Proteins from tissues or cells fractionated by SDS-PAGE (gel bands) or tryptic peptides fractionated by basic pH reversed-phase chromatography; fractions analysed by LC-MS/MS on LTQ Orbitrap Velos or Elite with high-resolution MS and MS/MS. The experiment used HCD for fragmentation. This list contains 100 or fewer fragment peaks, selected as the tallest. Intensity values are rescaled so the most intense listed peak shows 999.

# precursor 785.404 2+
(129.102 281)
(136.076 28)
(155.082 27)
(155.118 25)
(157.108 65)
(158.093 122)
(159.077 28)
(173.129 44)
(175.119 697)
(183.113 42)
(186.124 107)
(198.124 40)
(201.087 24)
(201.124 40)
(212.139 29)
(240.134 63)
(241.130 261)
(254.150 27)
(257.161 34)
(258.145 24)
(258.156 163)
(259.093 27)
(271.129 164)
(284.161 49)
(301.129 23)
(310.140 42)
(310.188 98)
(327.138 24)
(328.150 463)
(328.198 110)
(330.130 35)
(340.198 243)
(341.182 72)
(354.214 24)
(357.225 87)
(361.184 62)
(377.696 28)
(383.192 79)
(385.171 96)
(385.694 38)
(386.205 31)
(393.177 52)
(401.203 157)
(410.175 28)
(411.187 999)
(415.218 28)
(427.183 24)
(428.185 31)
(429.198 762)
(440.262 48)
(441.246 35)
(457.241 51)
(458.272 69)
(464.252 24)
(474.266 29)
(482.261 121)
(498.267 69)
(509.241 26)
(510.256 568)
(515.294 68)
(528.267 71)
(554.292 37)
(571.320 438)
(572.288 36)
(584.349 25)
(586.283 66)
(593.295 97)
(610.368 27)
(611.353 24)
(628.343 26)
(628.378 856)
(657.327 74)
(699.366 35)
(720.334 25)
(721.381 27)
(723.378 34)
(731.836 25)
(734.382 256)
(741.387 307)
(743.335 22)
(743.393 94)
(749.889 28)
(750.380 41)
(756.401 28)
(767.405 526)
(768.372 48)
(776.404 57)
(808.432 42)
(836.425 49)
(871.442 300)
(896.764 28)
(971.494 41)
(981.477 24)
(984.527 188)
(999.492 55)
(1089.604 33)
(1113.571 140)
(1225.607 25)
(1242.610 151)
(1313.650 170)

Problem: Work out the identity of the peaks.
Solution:
mz,ion
136.08,imm(Y)
157.11,y(1)-H2O+
158.09,y(1)-NH3+
175.12,y(1)+
240.13,b(3)-NH3+
257.16,b(3)+
310.19,b(4)-H2O+
328.20,b(4)+
330.13,internal-AEE
341.18,b(7)-H2O++
361.18,y(3)+
386.21,internal-GKAE
457.24,b(5)+
474.27,y(4)+
554.29,y(5)-NH3+
571.32,y(5)+
586.28,b(6)+
657.33,y(11)++
699.37,b(7)+
721.38,y(12)++
734.38,y(6)+
749.89,y(13)++
776.40,precursor-H2O++
808.43,a(8)+
836.43,b(8)+
871.44,y(7)+
971.49,a(9)+
981.48,b(9)-H2O+
984.53,y(8)+
999.49,b(9)+
1113.57,y(9)+
1242.61,y(10)+
1313.65,y(11)+

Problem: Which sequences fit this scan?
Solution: AGKAEELHYPLGER (near certain)

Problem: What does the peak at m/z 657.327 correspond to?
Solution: m/z 657.327 is labelled y(11)++, which refers to the last 11 residues (AEELHYPLGER), charge 2+.

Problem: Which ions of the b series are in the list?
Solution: b3, b4, b5, b6, b7, b8 and b9.